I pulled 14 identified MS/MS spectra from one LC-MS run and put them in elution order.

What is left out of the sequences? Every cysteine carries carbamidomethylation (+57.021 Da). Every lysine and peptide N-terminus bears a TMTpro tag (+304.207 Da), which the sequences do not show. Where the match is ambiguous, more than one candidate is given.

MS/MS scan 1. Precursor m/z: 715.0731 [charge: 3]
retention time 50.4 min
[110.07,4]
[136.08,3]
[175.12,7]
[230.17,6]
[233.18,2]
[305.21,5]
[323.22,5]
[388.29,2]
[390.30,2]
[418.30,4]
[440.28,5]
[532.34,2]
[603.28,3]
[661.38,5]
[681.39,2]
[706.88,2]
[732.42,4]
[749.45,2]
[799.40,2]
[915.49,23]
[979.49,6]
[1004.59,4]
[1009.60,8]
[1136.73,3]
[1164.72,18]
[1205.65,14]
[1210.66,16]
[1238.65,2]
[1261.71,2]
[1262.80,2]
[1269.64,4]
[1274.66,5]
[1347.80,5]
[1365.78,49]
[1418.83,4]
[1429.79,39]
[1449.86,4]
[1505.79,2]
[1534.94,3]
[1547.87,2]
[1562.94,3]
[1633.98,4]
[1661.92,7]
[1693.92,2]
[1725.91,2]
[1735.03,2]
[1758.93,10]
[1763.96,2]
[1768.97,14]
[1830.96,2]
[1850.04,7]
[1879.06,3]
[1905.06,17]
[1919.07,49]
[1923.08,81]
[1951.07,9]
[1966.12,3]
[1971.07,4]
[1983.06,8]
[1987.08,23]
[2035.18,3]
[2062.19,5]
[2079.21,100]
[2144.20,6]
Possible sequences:
- LNEAKPSTIATSM(ox)R: 90%
Mods: oxidation on M13
Calculated monoisotopic mass: 2142.1964 Da
Explained intensity: 19%
Bond coverage: 10 of 13
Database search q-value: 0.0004
Neutral mass: 2142.197 Da
Fragment assignments: {"y1": 175.12, "tag ion": 305.21, "a1": 390.30, "b1": 418.30, "b2": 532.34, "b3": 661.38, "b4": 732.42, "y9-64": 915.49, "y9": 979.49, "a5": 1136.73, "b5": 1164.72, "y10-64": 1347.80, "y11-64": 1418.83, "b8": 1449.86, "a9": 1534.94, "y12-64": 1547.87, "b9": 1562.94, "b10": 1633.98, "y13-64": 1661.92, "y13": 1725.91, "b11": 1735.03, "b13-18": 1951.07}

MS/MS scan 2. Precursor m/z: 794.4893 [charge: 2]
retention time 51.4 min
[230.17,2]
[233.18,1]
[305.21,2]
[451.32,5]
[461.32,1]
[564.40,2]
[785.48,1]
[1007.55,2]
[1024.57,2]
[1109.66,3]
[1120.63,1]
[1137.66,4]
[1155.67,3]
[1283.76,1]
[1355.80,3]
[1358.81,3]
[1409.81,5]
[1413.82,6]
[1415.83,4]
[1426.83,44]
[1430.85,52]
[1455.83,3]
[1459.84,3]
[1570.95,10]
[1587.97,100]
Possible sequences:
- REISYAIK: 90%
Mods: only the fixed ones
Calculated monoisotopic mass: 1586.9641 Da
Explained intensity: 47%
Bond coverage: 3 of 7
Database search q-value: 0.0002
Neutral mass: 1586.964 Da
Fragment assignments: {"tag ion": 305.21, "y1": 451.32, "b1": 461.32, "y2": 564.40, "prec-18^2+": 785.48, "b6-17": 1007.55, "b6": 1024.57, "a7": 1109.66, "b7-17": 1120.63, "b7": 1137.66, "prec": 1587.97}

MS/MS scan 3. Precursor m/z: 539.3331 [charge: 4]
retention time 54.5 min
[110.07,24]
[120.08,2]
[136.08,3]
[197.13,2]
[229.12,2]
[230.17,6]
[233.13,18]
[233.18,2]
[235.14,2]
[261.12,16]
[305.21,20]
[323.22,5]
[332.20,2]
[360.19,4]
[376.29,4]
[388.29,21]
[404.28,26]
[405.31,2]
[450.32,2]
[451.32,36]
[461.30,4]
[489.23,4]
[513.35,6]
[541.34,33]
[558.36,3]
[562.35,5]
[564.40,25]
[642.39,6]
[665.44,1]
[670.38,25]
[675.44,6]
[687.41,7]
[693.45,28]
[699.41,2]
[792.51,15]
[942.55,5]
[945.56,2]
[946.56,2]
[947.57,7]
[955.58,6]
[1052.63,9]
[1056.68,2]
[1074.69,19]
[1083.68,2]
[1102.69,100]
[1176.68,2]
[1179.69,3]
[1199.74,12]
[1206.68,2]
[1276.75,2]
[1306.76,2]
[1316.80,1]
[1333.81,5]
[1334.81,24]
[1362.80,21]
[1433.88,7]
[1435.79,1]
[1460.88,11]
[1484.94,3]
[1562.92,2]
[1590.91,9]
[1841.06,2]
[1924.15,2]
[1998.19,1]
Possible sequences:
- VHEKPYVELK: 99%
Mods: only the fixed ones
Calculated monoisotopic mass: 2153.3030 Da
Explained intensity: 81%
Bond coverage: 9 of 9
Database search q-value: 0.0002
Neutral mass: 2153.303 Da
Fragment assignments: {"imm H": 110.07, "imm Y": 136.08, "internal VE": 229.12, "internal PY-28": 233.13, "internal PY": 261.12, "tag ion": 305.21, "internal PYV": 360.19, "a1": 376.29, "b1": 404.28, "y1": 451.32, "internal PYVE": 489.23, "a2": 513.35, "b2": 541.34, "internal EK": 562.35, "y2": 564.40, "a3": 642.39, "b3": 670.38, "y3-18": 675.44, "y3": 693.45, "internal HEK": 699.41, "y4": 792.51, "y5": 955.58, "y6": 1052.63, "a4": 1074.69, "b4": 1102.69, "b5": 1199.74, "a6": 1334.81, "b6": 1362.80, "y7": 1484.94, "a8": 1562.92, "b8": 1590.91}

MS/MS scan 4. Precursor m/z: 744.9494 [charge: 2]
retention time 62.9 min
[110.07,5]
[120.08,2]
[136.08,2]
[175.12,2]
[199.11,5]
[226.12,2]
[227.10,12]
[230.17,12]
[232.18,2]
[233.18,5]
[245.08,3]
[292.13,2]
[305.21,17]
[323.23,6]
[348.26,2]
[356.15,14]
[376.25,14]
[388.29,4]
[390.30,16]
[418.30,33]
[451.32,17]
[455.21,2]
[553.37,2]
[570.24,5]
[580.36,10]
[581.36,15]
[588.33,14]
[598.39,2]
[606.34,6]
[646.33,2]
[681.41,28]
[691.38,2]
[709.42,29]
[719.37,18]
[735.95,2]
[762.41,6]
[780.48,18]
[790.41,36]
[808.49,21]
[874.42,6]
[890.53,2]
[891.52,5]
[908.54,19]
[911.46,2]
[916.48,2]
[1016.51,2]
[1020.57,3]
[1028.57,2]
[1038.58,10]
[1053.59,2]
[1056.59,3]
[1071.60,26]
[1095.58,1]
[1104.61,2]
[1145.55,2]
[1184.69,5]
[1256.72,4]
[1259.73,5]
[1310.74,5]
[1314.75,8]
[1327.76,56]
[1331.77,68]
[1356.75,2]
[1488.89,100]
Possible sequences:
- IYQVTEK: 99%
Mods: only the fixed ones
Calculated monoisotopic mass: 1487.8845 Da
Explained intensity: 50%
Bond coverage: 6 of 6
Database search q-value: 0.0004
Neutral mass: 1487.884 Da
Fragment assignments: {"imm Y": 136.08, "tag ion": 305.21, "a1": 390.30, "b1": 418.30, "y1": 451.32, "a2": 553.37, "y2": 580.36, "b2": 581.36, "y3": 681.41, "b3": 709.42, "prec-18^2+": 735.95, "y4": 780.48, "b4": 808.49, "y5-18": 890.53, "y5": 908.54, "b6-18": 1020.57, "b6": 1038.58, "y6-18": 1053.59, "y6": 1071.60, "prec": 1488.89}

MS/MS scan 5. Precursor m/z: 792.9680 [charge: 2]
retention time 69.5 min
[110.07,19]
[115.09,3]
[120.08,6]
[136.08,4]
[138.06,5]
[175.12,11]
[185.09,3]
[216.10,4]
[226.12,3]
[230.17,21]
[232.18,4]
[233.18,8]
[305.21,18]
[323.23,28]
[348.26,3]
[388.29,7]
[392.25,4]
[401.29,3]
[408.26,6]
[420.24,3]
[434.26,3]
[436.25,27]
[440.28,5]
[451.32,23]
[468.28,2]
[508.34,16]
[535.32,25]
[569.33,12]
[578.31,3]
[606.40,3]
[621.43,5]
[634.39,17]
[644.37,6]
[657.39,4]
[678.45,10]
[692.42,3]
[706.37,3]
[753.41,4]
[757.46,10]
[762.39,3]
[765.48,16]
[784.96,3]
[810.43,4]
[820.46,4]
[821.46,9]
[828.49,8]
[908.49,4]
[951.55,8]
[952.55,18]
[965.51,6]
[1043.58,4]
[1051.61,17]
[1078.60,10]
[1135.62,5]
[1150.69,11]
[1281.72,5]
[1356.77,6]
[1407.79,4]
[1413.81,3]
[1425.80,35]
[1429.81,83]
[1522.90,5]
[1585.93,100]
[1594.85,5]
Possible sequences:
- MVVGESGLGK: 99%
Mods: only the fixed ones
Calculated monoisotopic mass: 1583.9202 Da
Explained intensity: 25%
Bond coverage: 8 of 9
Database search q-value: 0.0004
Neutral mass: 1583.921 Da
Fragment assignments: {"tag ion": 305.21, "a1": 408.26, "b1": 436.25, "y1": 451.32, "y2": 508.34, "b2": 535.32, "a3": 606.40, "y3": 621.43, "b3": 634.39, "y4": 678.45, "y5": 765.48, "b5": 820.46, "y7": 951.55}

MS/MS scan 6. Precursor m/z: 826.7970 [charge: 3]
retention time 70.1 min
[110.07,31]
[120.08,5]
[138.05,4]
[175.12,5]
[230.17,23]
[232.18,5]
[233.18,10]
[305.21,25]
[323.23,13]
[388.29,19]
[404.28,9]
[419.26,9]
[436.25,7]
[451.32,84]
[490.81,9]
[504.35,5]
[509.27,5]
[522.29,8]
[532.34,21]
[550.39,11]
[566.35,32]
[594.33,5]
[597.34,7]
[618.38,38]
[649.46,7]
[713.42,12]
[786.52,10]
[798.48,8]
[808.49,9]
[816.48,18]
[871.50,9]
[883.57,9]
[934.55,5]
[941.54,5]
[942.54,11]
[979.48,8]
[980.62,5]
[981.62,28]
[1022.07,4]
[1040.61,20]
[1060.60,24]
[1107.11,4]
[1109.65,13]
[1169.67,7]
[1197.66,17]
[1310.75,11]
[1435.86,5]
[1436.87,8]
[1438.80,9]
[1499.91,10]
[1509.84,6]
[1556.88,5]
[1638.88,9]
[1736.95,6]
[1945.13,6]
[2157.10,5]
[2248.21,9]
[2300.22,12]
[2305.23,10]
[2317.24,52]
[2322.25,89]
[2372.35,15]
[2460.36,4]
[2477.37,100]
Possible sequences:
- MSVQNDVLIFRPEHGK: 90%
Mods: only the fixed ones
Calculated monoisotopic mass: 2477.3710 Da
Explained intensity: 18%
Bond coverage: 4 of 15
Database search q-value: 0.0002
Neutral mass: 2477.369 Da
Fragment assignments: {"imm H": 110.07, "imm F": 120.08, "tag ion": 305.21, "b1": 436.25, "y1": 451.32, "y5": 871.50, "b6": 979.48, "y15^2+": 1022.07, "y10": 1499.91}

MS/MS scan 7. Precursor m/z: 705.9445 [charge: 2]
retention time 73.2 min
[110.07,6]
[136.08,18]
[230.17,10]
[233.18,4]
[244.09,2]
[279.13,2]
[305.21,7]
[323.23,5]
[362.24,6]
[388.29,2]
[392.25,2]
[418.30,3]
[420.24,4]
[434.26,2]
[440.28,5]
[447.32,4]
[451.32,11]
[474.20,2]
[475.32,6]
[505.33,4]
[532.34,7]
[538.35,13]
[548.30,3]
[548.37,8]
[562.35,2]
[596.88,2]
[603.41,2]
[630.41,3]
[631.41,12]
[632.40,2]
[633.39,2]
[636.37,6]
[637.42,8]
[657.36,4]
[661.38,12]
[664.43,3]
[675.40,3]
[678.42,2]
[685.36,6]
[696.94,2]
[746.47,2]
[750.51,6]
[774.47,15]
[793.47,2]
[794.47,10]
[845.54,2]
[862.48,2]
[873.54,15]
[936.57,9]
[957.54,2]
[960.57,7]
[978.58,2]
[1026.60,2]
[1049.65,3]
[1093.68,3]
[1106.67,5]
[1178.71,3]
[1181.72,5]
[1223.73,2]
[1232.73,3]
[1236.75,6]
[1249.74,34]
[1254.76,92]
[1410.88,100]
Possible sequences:
- GIGELVSK: 99%
Mods: only the fixed ones
Calculated monoisotopic mass: 1409.8739 Da
Explained intensity: 44%
Bond coverage: 7 of 7
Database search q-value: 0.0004
Neutral mass: 1409.874 Da
Fragment assignments: {"tag ion": 305.21, "b1": 362.24, "a2": 447.32, "y1": 451.32, "b2": 475.32, "b3": 532.34, "y2": 538.35, "a4": 633.39, "y3": 637.42, "b4": 661.38, "prec-18^2+": 696.94, "a5": 746.47, "y4": 750.51, "b5": 774.47, "a6": 845.54, "b6": 873.54, "y6": 936.57, "b7": 960.57, "y7": 1049.65, "prec": 1410.88}

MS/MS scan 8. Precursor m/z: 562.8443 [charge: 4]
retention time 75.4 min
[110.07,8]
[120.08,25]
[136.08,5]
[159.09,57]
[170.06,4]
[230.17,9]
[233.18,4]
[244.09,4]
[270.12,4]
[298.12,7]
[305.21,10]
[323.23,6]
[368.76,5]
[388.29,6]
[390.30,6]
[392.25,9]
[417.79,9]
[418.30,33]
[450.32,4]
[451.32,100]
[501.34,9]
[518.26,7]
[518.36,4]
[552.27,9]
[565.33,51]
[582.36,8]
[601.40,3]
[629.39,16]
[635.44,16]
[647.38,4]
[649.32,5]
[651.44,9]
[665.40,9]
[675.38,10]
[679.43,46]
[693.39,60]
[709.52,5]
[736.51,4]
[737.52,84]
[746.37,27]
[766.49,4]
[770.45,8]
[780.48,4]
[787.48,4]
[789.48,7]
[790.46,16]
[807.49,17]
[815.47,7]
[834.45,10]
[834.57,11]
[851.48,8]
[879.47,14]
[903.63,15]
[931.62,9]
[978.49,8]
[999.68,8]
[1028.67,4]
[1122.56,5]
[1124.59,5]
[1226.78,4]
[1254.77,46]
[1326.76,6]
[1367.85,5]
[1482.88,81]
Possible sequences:
- KPPPPELDMAIK: 99%
Mods: only the fixed ones
Calculated monoisotopic mass: 2247.3482 Da
Explained intensity: 42%
Bond coverage: 9 of 11
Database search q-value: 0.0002
Neutral mass: 2247.348 Da
Fragment assignments: {"tag ion": 305.21, "b2^2+": 417.79, "y1": 451.32, "internal PPPPE": 518.26, "internal PPELD": 552.27, "y3": 635.44, "internal PPPELD": 649.32, "a1": 709.52, "b1": 737.52, "y4": 766.49, "b2": 834.57, "a3": 903.63, "b3": 931.62, "b4": 1028.67, "a6": 1226.78, "b6": 1254.77, "b7": 1367.85, "b8": 1482.88}

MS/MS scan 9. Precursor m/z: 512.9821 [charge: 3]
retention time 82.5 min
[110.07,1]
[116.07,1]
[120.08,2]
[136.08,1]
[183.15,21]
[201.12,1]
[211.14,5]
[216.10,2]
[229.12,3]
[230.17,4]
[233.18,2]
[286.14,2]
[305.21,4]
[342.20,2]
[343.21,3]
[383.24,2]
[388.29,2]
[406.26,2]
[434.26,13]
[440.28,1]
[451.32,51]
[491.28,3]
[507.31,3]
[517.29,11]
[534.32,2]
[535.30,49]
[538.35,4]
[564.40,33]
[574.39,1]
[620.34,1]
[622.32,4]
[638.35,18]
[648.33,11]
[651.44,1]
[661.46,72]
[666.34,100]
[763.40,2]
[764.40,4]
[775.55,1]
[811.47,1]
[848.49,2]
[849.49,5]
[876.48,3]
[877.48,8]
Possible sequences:
- ETMPLPLK: 99%
Mods: only the fixed ones
Calculated monoisotopic mass: 1535.9242 Da
Explained intensity: 86%
Bond coverage: 7 of 7
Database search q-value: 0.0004
Neutral mass: 1535.924 Da
Fragment assignments: {"internal PL-28": 183.15, "internal PL": 211.14, "tag ion": 305.21, "a1": 406.26, "b1": 434.26, "y1": 451.32, "prec-17^3+": 507.31, "b2-18": 517.29, "b2": 535.30, "y2": 564.40, "a3": 638.35, "b3-18": 648.33, "y3": 661.46, "b3": 666.34, "b4": 763.40, "a5": 848.49, "b5": 876.48}

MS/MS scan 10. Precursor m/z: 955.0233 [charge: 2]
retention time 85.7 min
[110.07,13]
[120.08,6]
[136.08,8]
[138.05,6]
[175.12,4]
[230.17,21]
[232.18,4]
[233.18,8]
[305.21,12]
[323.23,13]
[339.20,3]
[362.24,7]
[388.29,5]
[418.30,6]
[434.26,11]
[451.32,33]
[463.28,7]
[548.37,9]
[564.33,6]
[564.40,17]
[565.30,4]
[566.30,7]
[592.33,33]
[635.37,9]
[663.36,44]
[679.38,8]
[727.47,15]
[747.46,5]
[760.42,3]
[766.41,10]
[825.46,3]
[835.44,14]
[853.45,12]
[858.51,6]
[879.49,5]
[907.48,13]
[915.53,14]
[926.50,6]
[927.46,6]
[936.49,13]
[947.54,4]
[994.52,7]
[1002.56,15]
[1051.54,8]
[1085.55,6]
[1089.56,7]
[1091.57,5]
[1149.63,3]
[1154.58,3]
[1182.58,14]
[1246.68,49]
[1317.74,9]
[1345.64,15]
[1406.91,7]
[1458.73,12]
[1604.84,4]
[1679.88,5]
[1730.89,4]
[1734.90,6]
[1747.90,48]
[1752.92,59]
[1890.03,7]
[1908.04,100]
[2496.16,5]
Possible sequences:
- GTEAPFSGMYLK: 99%
Mods: only the fixed ones
Calculated monoisotopic mass: 1908.0312 Da
Explained intensity: 44%
Bond coverage: 11 of 11
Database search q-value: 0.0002
Neutral mass: 1908.032 Da
Fragment assignments: {"imm F": 120.08, "imm Y": 136.08, "tag ion": 305.21, "b1": 362.24, "y1": 451.32, "b2": 463.28, "a3": 564.33, "y2": 564.40, "b3": 592.33, "a4": 635.37, "b4": 663.36, "y3": 727.47, "b5": 760.42, "y4": 858.51, "a6": 879.49, "b6": 907.48, "y5": 915.53, "b7": 994.52, "y6": 1002.56, "b8": 1051.54, "y7": 1149.63, "a9": 1154.58, "b9": 1182.58, "y8": 1246.68, "b10": 1345.64, "b11": 1458.73}

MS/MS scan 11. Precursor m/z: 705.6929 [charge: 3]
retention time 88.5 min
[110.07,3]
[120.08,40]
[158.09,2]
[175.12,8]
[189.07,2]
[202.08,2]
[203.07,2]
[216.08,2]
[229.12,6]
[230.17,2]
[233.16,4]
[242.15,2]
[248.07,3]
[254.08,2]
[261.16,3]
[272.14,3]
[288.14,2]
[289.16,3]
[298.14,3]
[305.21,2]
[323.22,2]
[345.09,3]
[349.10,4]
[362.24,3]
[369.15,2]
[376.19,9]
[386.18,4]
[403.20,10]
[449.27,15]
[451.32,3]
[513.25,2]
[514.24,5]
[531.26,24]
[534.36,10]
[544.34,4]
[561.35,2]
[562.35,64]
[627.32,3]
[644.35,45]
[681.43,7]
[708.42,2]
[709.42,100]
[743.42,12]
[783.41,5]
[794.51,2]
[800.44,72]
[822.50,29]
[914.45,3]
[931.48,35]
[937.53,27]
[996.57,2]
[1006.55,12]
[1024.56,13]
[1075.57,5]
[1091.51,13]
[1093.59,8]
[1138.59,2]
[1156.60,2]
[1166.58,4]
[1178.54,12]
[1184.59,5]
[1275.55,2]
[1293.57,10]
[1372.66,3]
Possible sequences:
- GSIFLDSCMGVIQNNR: 99%
Mods: only the fixed ones
Calculated monoisotopic mass: 2114.0573 Da
Explained intensity: 94%
Bond coverage: 15 of 15
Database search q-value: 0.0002
Neutral mass: 2114.057 Da
Fragment assignments: {"imm F": 120.08, "y1-17": 158.09, "y1": 175.12, "internal MG": 189.07, "internal DS": 203.07, "internal LD": 229.12, "internal IF-28": 233.16, "internal IQ": 242.15, "internal SC": 248.07, "internal IF": 261.16, "y2-17": 272.14, "internal MGV": 288.14, "y2": 289.16, "tag ion": 305.21, "internal CMG": 349.10, "b1": 362.24, "internal FLD": 376.19, "y3-17": 386.18, "y3": 403.20, "b2": 449.27, "y4-18": 513.25, "y4-17": 514.24, "y4": 531.26, "a3": 534.36, "b3-18": 544.34, "b3": 562.35, "y5-17": 627.32, "y5": 644.35, "a4": 681.43, "b4": 709.42, "y6": 743.42, "y7-17": 783.41, "a5": 794.51, "y7": 800.44, "b5": 822.50, "y8-17": 914.45, "y8": 931.48, "b6": 937.53, "a7": 996.57, "b7-18": 1006.55, "b7": 1024.56, "y9": 1091.51, "a8": 1156.60, "b8-18": 1166.58, "y10": 1178.54, "b8": 1184.59, "y11-18": 1275.55, "y11": 1293.57, "b10": 1372.66}

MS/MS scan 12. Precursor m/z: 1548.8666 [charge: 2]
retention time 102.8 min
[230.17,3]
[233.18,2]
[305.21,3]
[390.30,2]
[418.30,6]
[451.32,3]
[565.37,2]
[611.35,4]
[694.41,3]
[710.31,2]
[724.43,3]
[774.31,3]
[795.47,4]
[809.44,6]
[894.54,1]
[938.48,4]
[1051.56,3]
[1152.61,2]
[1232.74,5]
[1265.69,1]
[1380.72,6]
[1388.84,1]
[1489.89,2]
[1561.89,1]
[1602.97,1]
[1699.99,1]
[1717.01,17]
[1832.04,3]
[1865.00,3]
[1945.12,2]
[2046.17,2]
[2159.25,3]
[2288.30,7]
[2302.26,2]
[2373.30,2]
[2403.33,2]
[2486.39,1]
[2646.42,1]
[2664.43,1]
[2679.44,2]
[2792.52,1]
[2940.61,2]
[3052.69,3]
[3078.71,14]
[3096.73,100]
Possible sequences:
- LFEDELTLDNLTRPQLVALCK: 99%
Mods: only the fixed ones
Calculated monoisotopic mass: 3095.7186 Da
Explained intensity: 87%
Bond coverage: 18 of 20
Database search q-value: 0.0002
Neutral mass: 3095.719 Da
Fragment assignments: {"tag ion": 305.21, "a1": 390.30, "b1": 418.30, "y1": 451.32, "b2": 565.37, "y2": 611.35, "b3": 694.41, "y3": 724.43, "y4": 795.47, "b4": 809.44, "y5": 894.54, "b5": 938.48, "b6": 1051.56, "b7": 1152.61, "y8": 1232.74, "b8": 1265.69, "b9": 1380.72, "y9": 1388.84, "y10": 1489.89, "y11": 1602.97, "y12-17": 1699.99, "y12": 1717.01, "y13": 1832.04, "b13": 1865.00, "y14": 1945.12, "y15": 2046.17, "y16": 2159.25, "y17": 2288.30, "b17": 2302.26, "b18": 2373.30, "y18": 2403.33, "b19": 2486.39, "b20": 2646.42, "y20": 2679.44, "prec": 3096.73}

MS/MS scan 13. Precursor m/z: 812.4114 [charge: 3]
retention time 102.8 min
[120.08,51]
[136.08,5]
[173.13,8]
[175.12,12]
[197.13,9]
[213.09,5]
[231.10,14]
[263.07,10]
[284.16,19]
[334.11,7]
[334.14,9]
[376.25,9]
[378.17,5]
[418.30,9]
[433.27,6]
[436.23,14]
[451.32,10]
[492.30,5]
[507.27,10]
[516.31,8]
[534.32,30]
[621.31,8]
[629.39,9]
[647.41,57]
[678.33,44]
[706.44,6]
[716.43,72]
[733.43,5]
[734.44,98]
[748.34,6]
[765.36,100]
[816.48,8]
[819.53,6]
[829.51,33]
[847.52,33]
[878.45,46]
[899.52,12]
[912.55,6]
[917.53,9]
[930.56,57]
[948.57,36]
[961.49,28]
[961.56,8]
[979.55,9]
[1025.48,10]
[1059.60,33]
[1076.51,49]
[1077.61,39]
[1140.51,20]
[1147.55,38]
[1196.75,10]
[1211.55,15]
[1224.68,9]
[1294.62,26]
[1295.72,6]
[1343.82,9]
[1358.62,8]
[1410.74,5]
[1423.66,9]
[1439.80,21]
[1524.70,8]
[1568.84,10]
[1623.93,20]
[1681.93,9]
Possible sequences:
- AGTLSITEFADM(ox)LSGNAGGFR: 99%
Mods: oxidation on M12
Calculated monoisotopic mass: 2434.2123 Da
Explained intensity: 85%
Bond coverage: 18 of 20
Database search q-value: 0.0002
Neutral mass: 2434.212 Da
Fragment assignments: {"imm F": 120.08, "y1": 175.12, "internal TE-18": 213.09, "internal TE": 231.10, "internal DM(ox)": 263.07, "internal ADM(ox)": 334.11, "internal FAD": 334.14, "b1": 376.25, "internal TEF": 378.17, "b2": 433.27, "y4": 436.23, "y5": 507.27, "b3-18": 516.31, "b3": 534.32, "y6": 621.31, "b4-18": 629.39, "b4": 647.41, "y7": 678.33, "a5": 706.44, "b5-18": 716.43, "b5": 734.44, "y8-17": 748.34, "y8": 765.36, "a6": 819.53, "b6-18": 829.51, "b6": 847.52, "y9": 878.45, "b7-18": 930.56, "b7": 948.57, "y10-64": 961.49, "y10": 1025.48, "b8-18": 1059.60, "y11-64": 1076.51, "b8": 1077.61, "y11": 1140.51, "y12-64": 1147.55, "y12": 1211.55, "b9": 1224.68, "y13-64": 1294.62, "b10": 1295.72, "y13": 1358.62, "b11": 1410.74, "y14-64": 1423.66, "y15-64": 1524.70}

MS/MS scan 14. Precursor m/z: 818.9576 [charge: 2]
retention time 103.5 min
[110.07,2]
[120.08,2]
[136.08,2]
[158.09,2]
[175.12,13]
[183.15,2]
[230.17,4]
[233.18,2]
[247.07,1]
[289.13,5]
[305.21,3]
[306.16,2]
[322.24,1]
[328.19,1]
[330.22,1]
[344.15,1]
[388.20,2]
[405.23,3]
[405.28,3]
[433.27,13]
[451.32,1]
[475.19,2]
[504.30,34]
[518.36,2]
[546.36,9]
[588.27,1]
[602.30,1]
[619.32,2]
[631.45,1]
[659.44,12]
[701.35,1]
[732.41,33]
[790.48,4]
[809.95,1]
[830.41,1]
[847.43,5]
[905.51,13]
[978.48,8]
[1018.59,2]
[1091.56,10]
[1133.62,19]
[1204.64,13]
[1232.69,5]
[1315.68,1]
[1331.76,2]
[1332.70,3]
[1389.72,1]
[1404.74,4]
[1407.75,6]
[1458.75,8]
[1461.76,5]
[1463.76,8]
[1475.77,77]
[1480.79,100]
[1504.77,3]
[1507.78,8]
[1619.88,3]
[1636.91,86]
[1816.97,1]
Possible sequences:
- QLLMDLDVVMR: 99%
Mods: only the fixed ones
Calculated monoisotopic mass: 1635.9013 Da
Explained intensity: 56%
Bond coverage: 10 of 10
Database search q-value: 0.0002
Neutral mass: 1635.901 Da
Fragment assignments: {"y1-17": 158.09, "y1": 175.12, "y2-17": 289.13, "tag ion": 305.21, "y2": 306.16, "internal LDV": 328.19, "internal DLD": 344.15, "y3-17": 388.20, "y3": 405.23, "a1": 405.28, "b1": 433.27, "internal MDLD": 475.19, "y4": 504.30, "a2": 518.36, "b2": 546.36, "y5-17": 602.30, "y5": 619.32, "a3": 631.45, "b3": 659.44, "y6": 732.41, "b4": 790.48, "prec-18^2+": 809.95, "y7-17": 830.41, "y7": 847.43, "b5": 905.51, "y8": 978.48, "b6": 1018.59, "y9": 1091.56, "b7": 1133.62, "y10": 1204.64, "b8": 1232.69, "b9": 1331.76, "prec": 1636.91}

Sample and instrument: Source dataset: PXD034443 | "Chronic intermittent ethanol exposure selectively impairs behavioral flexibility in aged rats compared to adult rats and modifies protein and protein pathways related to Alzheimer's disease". Organism: Rattus norvegicus. Sample details: material: hippocampus; time: young adult (8 weeks old at start); tmt mix: ethanol gavage and water gavage rats; fraction: 9. Protein cleavage by trypsin. Source instrument: Q Exactive HF.